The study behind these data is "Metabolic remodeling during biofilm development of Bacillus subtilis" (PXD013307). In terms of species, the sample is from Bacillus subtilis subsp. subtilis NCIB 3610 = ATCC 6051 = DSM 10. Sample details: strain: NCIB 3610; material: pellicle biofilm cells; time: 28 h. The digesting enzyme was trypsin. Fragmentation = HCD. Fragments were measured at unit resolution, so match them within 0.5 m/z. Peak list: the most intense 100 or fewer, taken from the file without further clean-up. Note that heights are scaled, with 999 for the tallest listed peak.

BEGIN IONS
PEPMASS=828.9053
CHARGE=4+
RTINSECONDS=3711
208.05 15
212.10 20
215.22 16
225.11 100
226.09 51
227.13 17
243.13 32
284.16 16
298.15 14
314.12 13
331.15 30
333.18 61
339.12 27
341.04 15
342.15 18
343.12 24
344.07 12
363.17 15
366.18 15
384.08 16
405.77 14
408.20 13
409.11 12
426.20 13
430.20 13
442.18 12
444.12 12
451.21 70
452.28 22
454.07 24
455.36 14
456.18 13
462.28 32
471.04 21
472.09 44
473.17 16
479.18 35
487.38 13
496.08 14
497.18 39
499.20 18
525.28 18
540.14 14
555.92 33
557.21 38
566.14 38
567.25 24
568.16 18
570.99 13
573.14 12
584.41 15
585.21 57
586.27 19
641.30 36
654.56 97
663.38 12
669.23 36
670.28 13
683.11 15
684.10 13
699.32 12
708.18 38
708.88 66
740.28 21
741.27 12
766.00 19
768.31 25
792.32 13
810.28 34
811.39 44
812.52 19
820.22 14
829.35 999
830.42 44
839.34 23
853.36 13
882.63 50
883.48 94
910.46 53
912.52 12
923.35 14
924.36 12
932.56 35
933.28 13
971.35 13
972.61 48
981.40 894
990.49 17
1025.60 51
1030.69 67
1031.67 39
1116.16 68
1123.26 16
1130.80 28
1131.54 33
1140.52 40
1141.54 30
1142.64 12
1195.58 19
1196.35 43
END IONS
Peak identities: 451.21 [y3+ +YLR] | 566.14 [y4+ +D] | 839.34 [y13++] | 932.56 [y15++ +VS] | 981.40 [y16++ +P] | 654.56 [y16+++] | 1195.58 [y20++] | 243.13 [b2+ +LE] | 472.09 [b4+ +ND] | 585.21 [b5+ +L] | 1140.52 [b10+] | 225.11 [b2-H2O+] | 339.12 [b3-H2O+] | 557.21 [a5+] | 452.28 [y3+ iso1] | 473.17 [b4+ iso1] | 586.27 [b5+ iso1] | 1141.54 [b10+ iso1]
Possible peptides:
  LENDLPQLC(+57.02)GLVPVSFDFSTNREDDYLR (near certain, 99%)
Elemental formula: C145H222N38O49S; Theoretical neutral mass: 3311.5769 Da; Precursor mass error: +4.6 ppm; Intensity explained: 35%; Backbone bonds with an ion: 10 of 27; Protein match: Fructosamine kinase FrlD (frlD, O32153); Organism: Bacillus subtilis; Stretches of unproven order: L1-E2, N3-D4, P6-L8, C9-G10, L11-V12, V14-S15, F16-D24, Y26-R28